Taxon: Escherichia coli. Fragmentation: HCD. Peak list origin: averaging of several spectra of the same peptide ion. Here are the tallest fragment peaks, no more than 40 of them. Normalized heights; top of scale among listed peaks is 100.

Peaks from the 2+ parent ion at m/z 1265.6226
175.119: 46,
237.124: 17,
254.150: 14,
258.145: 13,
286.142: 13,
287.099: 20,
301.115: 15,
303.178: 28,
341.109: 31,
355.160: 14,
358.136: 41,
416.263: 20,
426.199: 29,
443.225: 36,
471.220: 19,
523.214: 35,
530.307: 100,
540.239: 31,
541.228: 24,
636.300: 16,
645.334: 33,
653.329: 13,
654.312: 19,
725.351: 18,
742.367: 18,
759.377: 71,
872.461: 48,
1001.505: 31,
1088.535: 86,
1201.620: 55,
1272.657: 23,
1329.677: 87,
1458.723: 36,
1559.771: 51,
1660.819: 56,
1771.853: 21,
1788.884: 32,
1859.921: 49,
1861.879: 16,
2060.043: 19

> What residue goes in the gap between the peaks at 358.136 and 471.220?
The spacing comes out at 113.084. That corresponds to leucine or isoleucine (L/I), residue mass 113.084.

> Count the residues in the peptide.
Number of residues: 24.

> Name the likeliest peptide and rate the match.
ANDGISLAQTTEGALSEINN(deam)NLQR
Estimated confidence: 90%
Could also be: ANDGISLAQTTEGALSEINNN(deam)LQR - 5%
Positional isomers that this scan does not fully resolve.

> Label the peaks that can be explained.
{"175.119": "y1", "303.178": "y2", "416.263": "y3", "530.307": "y4", "645.334": "y5", "759.377": "y6", "872.461": "y7", "1001.505": "y8", "1088.535": "y9", "1201.620": "y10", "1272.657": "y11", "1458.723": "y13", "1559.771": "y14", "1660.819": "y15", "1788.884": "y16", "1859.921": "y17", "2060.043": "y19", "301.115": "b3", "358.136": "b4", "471.220": "b5", "341.109": "b4-NH3", "540.239": "b6-H2O", "541.228": "b6-NH3", "653.329": "b7-H2O", "654.312": "b7-NH3", "725.351": "b8-NH3", "443.225": "a5", "258.145": "internal GIS", "286.142": "internal DGI", "287.099": "internal NDG"}

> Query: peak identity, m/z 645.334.
mz=645.334; ion=y5; description=the last 5 residues (NNLQR), charge 1+

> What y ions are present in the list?
y1, y2, y3, y4, y5, y6, y7, y8, y9, y10, y11, y13, y14, y15, y16, y17 and y19.

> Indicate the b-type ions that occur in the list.
b3, b4 and b5.